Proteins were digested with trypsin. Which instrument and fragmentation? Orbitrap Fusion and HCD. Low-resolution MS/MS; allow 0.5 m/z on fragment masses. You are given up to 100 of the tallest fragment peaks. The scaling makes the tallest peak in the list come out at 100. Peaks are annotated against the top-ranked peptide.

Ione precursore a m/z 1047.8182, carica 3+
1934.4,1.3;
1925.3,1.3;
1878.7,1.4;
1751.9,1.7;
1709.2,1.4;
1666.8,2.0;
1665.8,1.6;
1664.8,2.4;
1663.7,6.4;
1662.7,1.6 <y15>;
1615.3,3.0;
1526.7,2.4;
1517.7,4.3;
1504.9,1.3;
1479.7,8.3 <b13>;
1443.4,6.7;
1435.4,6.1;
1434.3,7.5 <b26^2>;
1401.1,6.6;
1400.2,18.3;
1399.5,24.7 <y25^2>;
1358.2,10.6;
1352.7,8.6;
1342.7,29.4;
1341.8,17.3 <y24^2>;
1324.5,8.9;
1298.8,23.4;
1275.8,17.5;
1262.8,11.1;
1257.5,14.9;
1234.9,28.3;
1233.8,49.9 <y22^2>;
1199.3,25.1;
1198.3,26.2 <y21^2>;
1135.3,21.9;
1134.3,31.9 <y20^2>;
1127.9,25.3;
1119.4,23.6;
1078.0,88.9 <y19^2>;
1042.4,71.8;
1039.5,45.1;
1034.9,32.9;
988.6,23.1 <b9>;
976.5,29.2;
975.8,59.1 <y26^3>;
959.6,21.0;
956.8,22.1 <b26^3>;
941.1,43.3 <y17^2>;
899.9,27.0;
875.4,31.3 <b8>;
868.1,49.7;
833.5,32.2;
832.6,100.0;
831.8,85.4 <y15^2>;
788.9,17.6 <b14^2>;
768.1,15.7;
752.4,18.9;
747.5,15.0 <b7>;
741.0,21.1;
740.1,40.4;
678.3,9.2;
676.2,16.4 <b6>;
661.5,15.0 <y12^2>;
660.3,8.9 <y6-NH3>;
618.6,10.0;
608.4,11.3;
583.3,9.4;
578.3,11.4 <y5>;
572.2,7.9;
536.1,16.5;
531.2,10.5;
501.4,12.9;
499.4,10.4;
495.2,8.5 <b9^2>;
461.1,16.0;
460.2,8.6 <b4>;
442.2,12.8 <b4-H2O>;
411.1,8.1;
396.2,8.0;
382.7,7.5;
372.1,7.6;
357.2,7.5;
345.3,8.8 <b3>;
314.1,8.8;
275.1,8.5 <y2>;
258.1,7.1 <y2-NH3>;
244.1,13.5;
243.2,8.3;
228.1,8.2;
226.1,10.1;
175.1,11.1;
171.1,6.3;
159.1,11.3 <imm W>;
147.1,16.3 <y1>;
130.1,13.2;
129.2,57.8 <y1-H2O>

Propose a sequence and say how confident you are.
{"TDKDSEAQISWFAPEDHGYGTEVSSEKK": 0.99}

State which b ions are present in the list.
b3, b4, b6, b7, b8, b9, b13, b14 and b26.